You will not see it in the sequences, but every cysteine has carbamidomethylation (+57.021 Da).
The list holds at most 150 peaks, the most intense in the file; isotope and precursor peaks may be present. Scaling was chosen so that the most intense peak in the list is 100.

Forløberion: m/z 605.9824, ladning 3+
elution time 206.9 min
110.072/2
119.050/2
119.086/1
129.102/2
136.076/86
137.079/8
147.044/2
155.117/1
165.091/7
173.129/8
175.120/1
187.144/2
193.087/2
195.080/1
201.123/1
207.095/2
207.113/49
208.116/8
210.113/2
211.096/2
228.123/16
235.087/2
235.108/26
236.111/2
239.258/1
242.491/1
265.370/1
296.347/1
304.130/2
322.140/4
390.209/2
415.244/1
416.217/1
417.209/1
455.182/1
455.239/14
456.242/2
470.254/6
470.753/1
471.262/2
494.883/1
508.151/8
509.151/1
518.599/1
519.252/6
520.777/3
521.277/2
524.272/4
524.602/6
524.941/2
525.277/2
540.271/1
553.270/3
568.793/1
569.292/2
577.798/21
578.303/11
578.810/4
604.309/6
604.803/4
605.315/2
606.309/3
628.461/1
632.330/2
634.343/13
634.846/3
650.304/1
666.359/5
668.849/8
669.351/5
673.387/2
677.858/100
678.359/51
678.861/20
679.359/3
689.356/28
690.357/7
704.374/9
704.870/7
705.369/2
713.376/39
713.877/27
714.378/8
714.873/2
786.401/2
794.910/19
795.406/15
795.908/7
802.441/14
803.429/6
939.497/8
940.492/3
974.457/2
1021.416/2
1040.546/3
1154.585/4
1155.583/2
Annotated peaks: [(175.120, "y1 +R"), (390.209, "y3 +QS"), (519.252, "y4 +E"), (632.330, "y5 +I"), (689.356, "y6 +G"), (802.441, "y7 +L"), (939.497, "y8 +H"), (470.254, "y8 2+"), (1040.546, "y9 +T"), (520.777, "y9 2+"), (1154.585, "y10 +N"), (577.798, "y10 2+"), (634.343, "y11 2+ +I"), (677.858, "y12 2+ +S"), (713.376, "y13 2+ +A"), (794.910, "y14 2+ +Y"), (568.793, "y10-H2O 2+"), (569.292, "y10-NH3 2+"), (668.849, "y12-H2O 2+"), (704.374, "y13-H2O 2+"), (786.401, "y14-NH3 2+"), (173.129, "int(SI-CO)"), (201.123, "int(SI)"), (207.113, "int(YA-CO)"), (235.108, "int(YA)"), (304.130, "int(YAS-H2O)"), (322.140, "int(YAS)"), (416.217, "int(SINT)"), (110.072, "immonium H"), (136.076, "immonium Y"), (137.079, "immonium Y iso1"), (208.116, "int(YA-CO) iso1"), (236.111, "int(YA) iso1"), (470.753, "y8 2+ iso1"), (521.277, "y9 2+ iso1"), (578.303, "y10 2+ iso1"), (578.810, "y10 2+ iso2"), (634.846, "y11 2+ iso1"), (669.351, "y12-H2O 2+ iso1"), (678.359, "y12 2+ iso1"), (678.861, "y12 2+ iso2"), (679.359, "y12 2+ iso3"), (690.357, "y6 iso1"), (704.870, "y13-H2O 2+ iso1"), (705.369, "y13-H2O 2+ iso2"), (713.877, "y13 2+ iso1"), (714.378, "y13 2+ iso2"), (714.873, "y13 2+ iso3"), (795.406, "y14 2+ iso1"), (795.908, "y14 2+ iso2"), (1155.583, "y10 iso1")]
What it could be: {"ARYASINTHLGIEQSR": 0.90}
Mods: none
Observed mass: 1814.925 Da

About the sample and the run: Sample: Homo sapiens. Conditions of this sample: extract: multidrug inhibitor bead kinase enrichment; method: 2 m monolithic silica-C18 column, Q Exactive. Fragmentation | HCD.